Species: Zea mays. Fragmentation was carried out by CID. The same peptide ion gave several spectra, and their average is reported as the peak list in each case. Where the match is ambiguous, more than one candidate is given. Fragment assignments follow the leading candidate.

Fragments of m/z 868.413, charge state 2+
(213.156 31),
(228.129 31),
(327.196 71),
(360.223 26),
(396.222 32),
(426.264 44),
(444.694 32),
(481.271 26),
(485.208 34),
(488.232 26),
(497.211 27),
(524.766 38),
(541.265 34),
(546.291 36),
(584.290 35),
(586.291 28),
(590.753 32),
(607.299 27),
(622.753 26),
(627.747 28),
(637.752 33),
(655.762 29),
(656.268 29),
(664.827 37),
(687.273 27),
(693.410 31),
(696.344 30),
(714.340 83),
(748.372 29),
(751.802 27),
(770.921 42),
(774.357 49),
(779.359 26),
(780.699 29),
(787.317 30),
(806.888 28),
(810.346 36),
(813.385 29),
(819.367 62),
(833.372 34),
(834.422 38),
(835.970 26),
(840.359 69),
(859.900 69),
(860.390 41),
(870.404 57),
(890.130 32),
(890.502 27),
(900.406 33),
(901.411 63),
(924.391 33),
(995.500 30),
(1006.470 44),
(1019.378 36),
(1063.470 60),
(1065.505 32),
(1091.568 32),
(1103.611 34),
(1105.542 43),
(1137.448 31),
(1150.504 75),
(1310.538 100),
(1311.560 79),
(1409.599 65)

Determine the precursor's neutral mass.
1734.811 Da, found by subtracting 1.00728 from the m/z and multiplying the difference by 2.

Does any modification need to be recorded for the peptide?
Yes, it is modified: carbamidomethylation on C5.

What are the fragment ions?
213.156 [b2], 327.196 [b3], 426.264 [b4], 586.291 [b5], 655.762 [y10++], 656.268 [y10++ M+1], 714.340 [y6], 810.346 [y13-NH3++], 819.367 [b7-NH3], 859.900 [precursor-NH3++], 860.390 [precursor-NH3++ M+1], 900.406 [y7], 1063.470 [y8], 1150.504 [y9], 1310.538 [y10], 1311.560 [y10 M+1], 1409.599 [y11]

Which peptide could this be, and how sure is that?
VLNVC[+57.0215]SYWMTSFTK 99%

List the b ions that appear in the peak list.
b2, b3, b4 and b5.

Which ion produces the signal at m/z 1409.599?
The m/z 1409.599 peak is y11, meaning the last 11 residues (VCSYWMTSFTK), charge 1+.

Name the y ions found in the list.
y6, y7, y8, y9, y10 and y11.